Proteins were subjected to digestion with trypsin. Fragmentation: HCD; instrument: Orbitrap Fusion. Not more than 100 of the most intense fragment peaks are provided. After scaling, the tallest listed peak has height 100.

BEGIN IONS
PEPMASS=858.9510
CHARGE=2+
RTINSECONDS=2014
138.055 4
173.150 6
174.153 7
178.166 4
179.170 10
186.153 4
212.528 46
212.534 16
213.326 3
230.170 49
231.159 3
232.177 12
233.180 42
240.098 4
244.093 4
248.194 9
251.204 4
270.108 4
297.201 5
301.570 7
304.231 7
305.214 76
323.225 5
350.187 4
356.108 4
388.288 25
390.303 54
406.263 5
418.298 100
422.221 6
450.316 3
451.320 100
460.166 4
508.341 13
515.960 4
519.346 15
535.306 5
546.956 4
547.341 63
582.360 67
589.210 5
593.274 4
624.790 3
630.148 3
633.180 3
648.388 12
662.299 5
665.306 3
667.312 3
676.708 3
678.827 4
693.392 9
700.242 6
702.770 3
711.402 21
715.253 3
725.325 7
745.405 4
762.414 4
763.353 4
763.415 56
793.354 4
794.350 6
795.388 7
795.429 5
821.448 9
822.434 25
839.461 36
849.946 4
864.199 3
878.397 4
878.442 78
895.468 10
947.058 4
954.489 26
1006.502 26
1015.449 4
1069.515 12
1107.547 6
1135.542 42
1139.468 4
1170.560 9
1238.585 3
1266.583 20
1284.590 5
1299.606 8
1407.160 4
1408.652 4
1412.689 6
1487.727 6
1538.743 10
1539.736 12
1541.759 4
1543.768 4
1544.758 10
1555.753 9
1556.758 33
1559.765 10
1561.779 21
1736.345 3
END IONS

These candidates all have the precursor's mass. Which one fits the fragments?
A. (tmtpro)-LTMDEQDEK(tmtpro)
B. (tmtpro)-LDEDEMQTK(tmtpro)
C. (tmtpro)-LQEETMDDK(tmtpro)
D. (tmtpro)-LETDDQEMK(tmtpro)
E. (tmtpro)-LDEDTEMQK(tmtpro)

Choice D, (tmtpro)-LETDDQEMK(tmtpro).

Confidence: 0.99
What each peak is:
  418.298 b1
  451.320 y1
  878.442 b5
  305.214 cleaved tag
  582.360 y2
  547.341 b2
  763.415 b4
  390.303 a1
  1135.542 b7
  839.461 y4
  1006.502 b6
  954.489 y5
  822.434 y4-NH3
  711.402 y3
  1266.583 b8
  519.346 a2
  1069.515 y6
  648.388 b3
  1170.560 y7
  693.392 y3-H2O
  821.448 y4-H2O
  1299.606 y8
  1107.547 a7
  244.093 int. DQ
  745.405 b4-H2O
  460.166 int. TDDQ
  849.946 precursor-H2O^2
  1238.585 a8